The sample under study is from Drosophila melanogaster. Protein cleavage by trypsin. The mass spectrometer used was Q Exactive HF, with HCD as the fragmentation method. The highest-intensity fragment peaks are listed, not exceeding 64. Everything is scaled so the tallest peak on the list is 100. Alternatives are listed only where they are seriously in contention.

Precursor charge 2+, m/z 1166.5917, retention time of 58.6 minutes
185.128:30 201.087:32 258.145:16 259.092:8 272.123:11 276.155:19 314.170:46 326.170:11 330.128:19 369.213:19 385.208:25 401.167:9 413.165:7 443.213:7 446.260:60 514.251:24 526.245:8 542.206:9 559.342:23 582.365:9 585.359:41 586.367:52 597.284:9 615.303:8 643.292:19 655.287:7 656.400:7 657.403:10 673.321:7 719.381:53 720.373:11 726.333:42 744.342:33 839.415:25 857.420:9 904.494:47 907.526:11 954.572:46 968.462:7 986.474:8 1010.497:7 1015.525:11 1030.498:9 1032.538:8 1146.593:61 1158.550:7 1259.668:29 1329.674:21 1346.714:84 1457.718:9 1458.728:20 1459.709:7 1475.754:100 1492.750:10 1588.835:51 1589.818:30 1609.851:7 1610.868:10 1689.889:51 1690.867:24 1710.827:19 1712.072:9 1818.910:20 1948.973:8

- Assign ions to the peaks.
  - y2, 276.155
- y4, 446.260
- y5, 559.342
- y6, 719.381
- y7, 904.494
- y8, 1032.538
- y9, 1146.593
- y10, 1259.668
- y11, 1346.714
- y12, 1475.754
- y13, 1588.835
- y14, 1689.889
- y15, 1818.910
- b2, 185.128
- b3, 314.170
- b4, 385.208
- b5, 514.251
- b6, 643.292
- b7, 744.342
- b8, 857.420
- b9, 986.474
- y2-H2O, 258.145
- y8-NH3, 1015.525
- y11-NH3, 1329.674
- y12-H2O, 1457.718
- y12-NH3, 1458.728
- b7-H2O, 726.333
- b8-H2O, 839.415
- b9-H2O, 968.462
- internal AE, 201.087
- internal EE, 259.092
- internal AEA, 272.123
- internal EAE, 330.128
- internal AEAE, 401.167

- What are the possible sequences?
  LAEAEETIESLNQK(cam)C(cam)IGLEK (prob. 0.90)

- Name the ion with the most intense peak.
  Ion: y12. m/z: 1475.754. Corresponds to the last 12 residues (ESLNQKCIGLEK), charge 1+.

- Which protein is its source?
  Myosin heavy chain, muscle (Mhc, P05661), residues 1396 to 1415 (not unique: other genes encoding it, 1).

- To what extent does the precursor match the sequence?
  A theoretical m/z of 1166.5887 puts the error at +2.6 ppm.